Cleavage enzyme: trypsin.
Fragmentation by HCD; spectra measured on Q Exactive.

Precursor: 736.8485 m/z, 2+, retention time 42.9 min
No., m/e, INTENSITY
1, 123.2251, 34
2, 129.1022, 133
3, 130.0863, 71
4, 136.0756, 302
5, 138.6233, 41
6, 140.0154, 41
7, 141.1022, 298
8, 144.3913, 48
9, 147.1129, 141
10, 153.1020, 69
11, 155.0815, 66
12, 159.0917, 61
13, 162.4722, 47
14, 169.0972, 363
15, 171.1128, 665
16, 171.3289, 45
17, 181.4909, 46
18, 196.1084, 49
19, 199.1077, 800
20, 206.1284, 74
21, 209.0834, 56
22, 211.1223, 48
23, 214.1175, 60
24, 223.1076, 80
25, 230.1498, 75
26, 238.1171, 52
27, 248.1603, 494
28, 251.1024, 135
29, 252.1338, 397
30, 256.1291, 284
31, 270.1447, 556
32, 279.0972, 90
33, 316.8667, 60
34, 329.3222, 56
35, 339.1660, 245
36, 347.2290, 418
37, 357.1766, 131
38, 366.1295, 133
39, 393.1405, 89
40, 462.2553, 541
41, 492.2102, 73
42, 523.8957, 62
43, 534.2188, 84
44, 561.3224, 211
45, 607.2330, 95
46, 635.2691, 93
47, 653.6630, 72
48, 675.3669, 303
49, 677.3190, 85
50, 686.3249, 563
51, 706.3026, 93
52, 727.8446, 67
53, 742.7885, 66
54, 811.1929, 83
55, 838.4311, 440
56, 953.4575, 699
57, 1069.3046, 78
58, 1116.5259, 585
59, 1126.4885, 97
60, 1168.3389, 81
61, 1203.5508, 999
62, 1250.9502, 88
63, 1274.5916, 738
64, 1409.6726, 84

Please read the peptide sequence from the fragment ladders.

Neutral precursor mass: 1471.682 Da, from m/z 736.8485 at charge 2+.

The y series goes from the C-terminus, and its starting value is water plus a proton (19.018):
y1 147.1129: +128.0951 = K
y2 248.1603: +101.0474 = T
y3 347.2290: +99.0687 = V
y4 462.2553: +115.0263 = D
y5 561.3224: +99.0671 = V
y6 675.3669: +114.0445 = N
y7 838.4311: +163.0642 = Y
y8 953.4575: +115.0264 = D
y9 1116.5259: +163.0684 = Y
y10 1203.5508: +87.0249 = S
y11 1274.5916: +71.0408 = A
From the end of the y ladder to the whole peptide (MH+): 198.10 = tentatively P + T, order unknown

Beginning at a proton (1.007), read the b ions from the N-terminus:
b2 199.1077: +198.1004 = tentatively P + T, order unknown
b3 270.1447: +71.0370 = A
b4 357.1766: +87.0319 = S
b6 635.2691: +278.0925 = tentatively D + Y, or F + M, or M + M(+15.99), order unknown

Together the steps give [198.1004]ASYDYNVDVTK, with each open stretch written as its mass.

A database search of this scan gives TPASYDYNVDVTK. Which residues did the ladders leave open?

- TP: calculated 198.100, observed 198.1004
Peptide mass: 1471.683 Da (calculated).

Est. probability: 0.99
Ions assigned: 147.1129 -> y1 | 248.1603 -> y2 | 347.2290 -> y3 | 462.2553 -> y4 | 561.3224 -> y5 | 675.3669 -> y6 | 838.4311 -> y7 | 953.4575 -> y8 | 1116.5259 -> y9 | 1203.5508 -> y10 | 1274.5916 -> y11 | 686.3249 -> y12^2+ | 199.1077 -> b2 | 270.1447 -> b3 | 357.1766 -> b4 | 635.2691 -> b6 | 129.1022 -> y1-H2O | 130.0863 -> y1-NH3 | 230.1498 -> y2-H2O | 677.3190 -> y12-H2O^2+ | 252.1338 -> b3-H2O | 339.1660 -> b4-H2O | 171.1128 -> a2 | 727.8446 -> precursor-H2O^2+ | 141.1022 -> internal PA-CO | 169.0972 -> internal PA | 214.1175 -> internal NV | 223.1076 -> internal SY-CO | 238.1171 -> internal PAS-H2O | 251.1024 -> internal SY | 256.1291 -> internal PAS | 279.0972 -> internal YD | 366.1295 -> internal SYD | 393.1405 -> internal DYN | 492.2102 -> internal DYNV | 534.2188 -> internal PASYD | 136.0756 -> imm. Y